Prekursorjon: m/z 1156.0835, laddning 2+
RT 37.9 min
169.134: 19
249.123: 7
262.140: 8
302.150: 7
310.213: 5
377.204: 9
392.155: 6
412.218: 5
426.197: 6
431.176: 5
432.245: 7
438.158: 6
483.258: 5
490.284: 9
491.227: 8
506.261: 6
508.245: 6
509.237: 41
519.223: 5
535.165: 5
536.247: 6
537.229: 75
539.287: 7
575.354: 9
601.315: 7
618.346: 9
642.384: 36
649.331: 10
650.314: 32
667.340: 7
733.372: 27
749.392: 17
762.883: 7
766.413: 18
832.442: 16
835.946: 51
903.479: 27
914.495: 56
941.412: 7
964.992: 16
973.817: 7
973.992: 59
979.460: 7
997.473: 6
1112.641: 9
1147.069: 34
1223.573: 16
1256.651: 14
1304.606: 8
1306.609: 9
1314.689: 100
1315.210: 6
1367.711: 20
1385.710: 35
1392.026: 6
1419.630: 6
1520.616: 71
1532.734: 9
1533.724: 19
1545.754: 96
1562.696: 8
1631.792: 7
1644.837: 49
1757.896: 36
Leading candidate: QGN[Deamidated]GPVLVC[Carbamidomethyl]APSNIAVDQLTEK
Match probability: 99%
Other possibilities: nothing close
Modified residues: deamidation on N3 and carbamidomethylation on C9
Elemental formula: C98H163N27O35S
Error: -0.0 ppm
Explained intensity: 54%
Bonds covered: 11 of 21
From protein: Regulator of nonsense transcripts 1 (UPF1, Q92900)
Species: Homo sapiens
Observed mass: 2310.152 Da
Order not fixed by the main ion series: Q1-V6, P11-I14, T20-K22
Identified fragments: 1314.689 = y12; 1545.754 = y14; 537.229 = b6-NH3; 1644.837 = y15; 1757.896 = y16; 1385.710 = y13; 1147.069 = precursor-H2O(2+); 650.314 = b7-NH3; 733.372 = y6; 903.479 = y8; 1367.711 = y13-H2O; 766.413 = b8; 749.392 = b8-NH3; 832.442 = y7; 649.331 = b7-H2O; 377.204 = y3; 490.284 = y4; 618.346 = y5; 979.460 = b10-H2O; 667.340 = b7; 601.315 = y5-NH3; 536.247 = b6-H2O; 997.473 = b10; 438.158 = b5-NH3; 412.218 = int PSNI; 310.213 = int PVL; 483.258 = int PSNIA

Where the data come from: In terms of species, the sample is from Homo sapiens. Fragmentation technique: HCD.